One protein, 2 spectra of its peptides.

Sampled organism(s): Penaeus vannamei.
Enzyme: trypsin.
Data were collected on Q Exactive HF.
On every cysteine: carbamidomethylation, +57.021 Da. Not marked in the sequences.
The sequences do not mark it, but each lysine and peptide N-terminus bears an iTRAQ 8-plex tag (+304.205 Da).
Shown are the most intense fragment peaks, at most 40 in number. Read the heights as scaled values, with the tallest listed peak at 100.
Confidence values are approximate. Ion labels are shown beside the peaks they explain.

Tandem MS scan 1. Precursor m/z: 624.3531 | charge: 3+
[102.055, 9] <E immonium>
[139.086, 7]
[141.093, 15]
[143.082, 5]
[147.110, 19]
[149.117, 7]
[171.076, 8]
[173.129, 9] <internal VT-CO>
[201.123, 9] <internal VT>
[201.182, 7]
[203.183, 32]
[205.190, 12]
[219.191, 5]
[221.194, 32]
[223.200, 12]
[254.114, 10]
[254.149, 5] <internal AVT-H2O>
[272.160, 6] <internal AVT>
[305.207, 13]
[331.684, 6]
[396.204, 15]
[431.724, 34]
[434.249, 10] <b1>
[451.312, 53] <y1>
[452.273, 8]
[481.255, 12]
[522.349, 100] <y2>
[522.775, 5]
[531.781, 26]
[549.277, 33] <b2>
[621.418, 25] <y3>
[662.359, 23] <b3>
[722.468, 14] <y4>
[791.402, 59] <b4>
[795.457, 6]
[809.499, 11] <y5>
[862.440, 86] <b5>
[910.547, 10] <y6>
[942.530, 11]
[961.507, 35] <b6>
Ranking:
  EDIEAVTSTVAK: confident, 99%

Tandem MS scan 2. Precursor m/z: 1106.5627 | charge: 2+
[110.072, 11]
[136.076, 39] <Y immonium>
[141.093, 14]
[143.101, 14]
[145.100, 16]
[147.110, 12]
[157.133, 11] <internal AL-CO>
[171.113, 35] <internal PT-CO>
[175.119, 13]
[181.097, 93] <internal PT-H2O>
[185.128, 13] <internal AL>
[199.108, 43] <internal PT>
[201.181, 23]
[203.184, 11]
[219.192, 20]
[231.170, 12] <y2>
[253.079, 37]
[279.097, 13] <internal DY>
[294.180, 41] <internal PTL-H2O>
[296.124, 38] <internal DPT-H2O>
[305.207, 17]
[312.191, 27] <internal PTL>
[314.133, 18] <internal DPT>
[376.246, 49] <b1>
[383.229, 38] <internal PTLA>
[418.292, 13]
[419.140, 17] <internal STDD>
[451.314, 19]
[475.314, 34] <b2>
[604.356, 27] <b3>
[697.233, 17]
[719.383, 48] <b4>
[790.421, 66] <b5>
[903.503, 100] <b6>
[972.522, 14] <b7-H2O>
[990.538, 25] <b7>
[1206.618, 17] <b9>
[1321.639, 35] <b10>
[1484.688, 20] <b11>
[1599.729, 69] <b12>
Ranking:
  AVEDALSTDDYDPTLAIV: confident, 99%

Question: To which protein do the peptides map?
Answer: Putative mucin-5AC (C7M84_005233, A0A423TI79).

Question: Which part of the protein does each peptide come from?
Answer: EDIEAVTSTVAK (225-236), AVEDALSTDDYDPTLAIV (476-493).

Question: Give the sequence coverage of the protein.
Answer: 5%, that is 30 of 551 residues.